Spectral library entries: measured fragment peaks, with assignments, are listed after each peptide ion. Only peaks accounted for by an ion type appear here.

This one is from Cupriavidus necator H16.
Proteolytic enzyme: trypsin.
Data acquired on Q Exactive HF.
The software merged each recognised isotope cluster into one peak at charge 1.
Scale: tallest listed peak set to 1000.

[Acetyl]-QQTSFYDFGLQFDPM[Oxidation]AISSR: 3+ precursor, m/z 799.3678
101.071[207] "immonium Q"|120.081[1000] "immonium F"|136.076[235] "immonium Y"
143.118[117] "internal-GL-CO"|171.077[55] "b1+"|171.113[89] "internal-GL"
175.119[160] "y1+"|235.108[62] "internal-SF"|242.150[75] "internal-LQ"
245.095[66] "internal-PM[Oxidation]"|263.105[53] "internal-DF"|279.098[89] "internal-YD"
281.125[56] "b2-H2O+"|299.136[87] "b2+"|299.172[57] "internal-GLQ"
320.123[52] "internal-DFG"|349.182[175] "y3+"|400.182[80] "b3+"
533.307[61] "y5+"|616.266[55] "b5-H2O+"|634.276[53] "b5+"
713.396[548] "y7-CH4SO+"|777.387[245] "y7+"|892.408[81] "y8+"
912.369[69] "b7+"|975.488[145] "y9-CH4SO+"|1039.495[108] "y9+"
1167.550[61] "y10+"
How sure: 0.90

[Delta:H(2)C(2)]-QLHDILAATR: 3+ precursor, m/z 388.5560
110.072[445] "immonium H"|112.087[49] "immonium R-NH3"|115.087[119] "internal-AA-CO"
127.087[125] "a1+"|143.081[51] "internal-AA"|155.082[41] "b1+"
157.134[50] "internal-LA-CO"|158.093[171] "y1-NH3+"|173.092[62] "internal-AT"
175.119[526] "y1+"|185.129[55] "internal-LA"|240.171[146] "a2+"
253.093[228] "internal-HD"|259.141[218] "y2-NH3+"|268.167[103] "b2+"
276.167[170] "y2+"|330.179[76] "y3-NH3+"|347.204[571] "y3+"
366.177[75] "internal-LHD"|401.216[55] "y4-NH3+"|405.224[84] "b3+"
418.241[1000] "y4+"|503.226[563] "b4-NH3+"|520.252[472] "b4+"
531.324[299] "y5+"|605.337[43] "a5+"|616.309[79] "b5-NH3+"
633.335[95] "b5+"
How sure: 0.85

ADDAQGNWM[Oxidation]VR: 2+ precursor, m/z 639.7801
101.071[199] "immonium Q"|159.077[578] "a2+"|159.091[76] "immonium W"
175.119[291] "y1+"|187.071[726] "b2+"|200.104[110] "internal-AQ"
231.061[113] "internal-DD"|274.189[144] "y2+"|284.087[91] "b3-H2O+"
302.098[1000] "b3+"|345.141[105] "a4+"|355.127[59] "b4-H2O+"
357.226[58] "y3-CH4SO+"|373.136[164] "b4+"|421.224[106] "y3+"
543.302[68] "y4-CH4SO+"|607.306[67] "y4+"|657.351[76] "y5-CH4SO+"
714.369[571] "y6-CH4SO+"|721.349[70] "y5+"|778.366[576] "y6+"
842.427[275] "y7-CH4SO+"|906.422[150] "y7+"|913.462[87] "y8-CH4SO+"
How sure: 0.99